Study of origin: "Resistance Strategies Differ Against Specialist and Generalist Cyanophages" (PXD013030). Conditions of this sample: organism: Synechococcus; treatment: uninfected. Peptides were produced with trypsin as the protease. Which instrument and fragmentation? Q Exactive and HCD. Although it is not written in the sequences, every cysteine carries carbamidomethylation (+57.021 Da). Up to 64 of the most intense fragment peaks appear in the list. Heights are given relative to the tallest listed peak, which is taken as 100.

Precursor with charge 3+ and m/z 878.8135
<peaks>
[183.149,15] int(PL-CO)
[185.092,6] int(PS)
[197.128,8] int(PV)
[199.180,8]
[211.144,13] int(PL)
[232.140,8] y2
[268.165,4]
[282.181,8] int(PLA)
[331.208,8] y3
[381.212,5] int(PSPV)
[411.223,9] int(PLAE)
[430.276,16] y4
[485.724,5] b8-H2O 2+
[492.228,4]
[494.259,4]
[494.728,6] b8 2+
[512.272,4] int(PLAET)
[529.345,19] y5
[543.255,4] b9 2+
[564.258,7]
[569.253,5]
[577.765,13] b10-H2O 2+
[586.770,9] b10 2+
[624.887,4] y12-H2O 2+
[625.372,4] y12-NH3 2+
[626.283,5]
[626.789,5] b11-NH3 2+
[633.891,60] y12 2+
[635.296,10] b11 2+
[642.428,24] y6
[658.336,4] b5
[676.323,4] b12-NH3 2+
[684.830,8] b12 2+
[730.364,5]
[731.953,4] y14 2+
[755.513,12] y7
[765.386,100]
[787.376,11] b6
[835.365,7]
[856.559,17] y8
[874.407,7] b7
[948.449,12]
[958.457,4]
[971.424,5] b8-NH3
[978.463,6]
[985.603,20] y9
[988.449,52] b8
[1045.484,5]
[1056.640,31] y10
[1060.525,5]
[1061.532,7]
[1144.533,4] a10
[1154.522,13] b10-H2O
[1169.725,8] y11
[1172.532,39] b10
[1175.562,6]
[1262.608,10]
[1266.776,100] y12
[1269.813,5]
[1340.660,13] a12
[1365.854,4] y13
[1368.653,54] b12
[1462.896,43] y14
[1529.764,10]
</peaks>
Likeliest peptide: VRECLESNPSPVPLAETLLVVVGR
Confidence: 99%
Monoisotopic mass: 2633.4211 Da | Precursor error: -0.9 ppm | Bonds covered: 18 of 23 | Residues the ladder does not order: V1-L5, G23-R24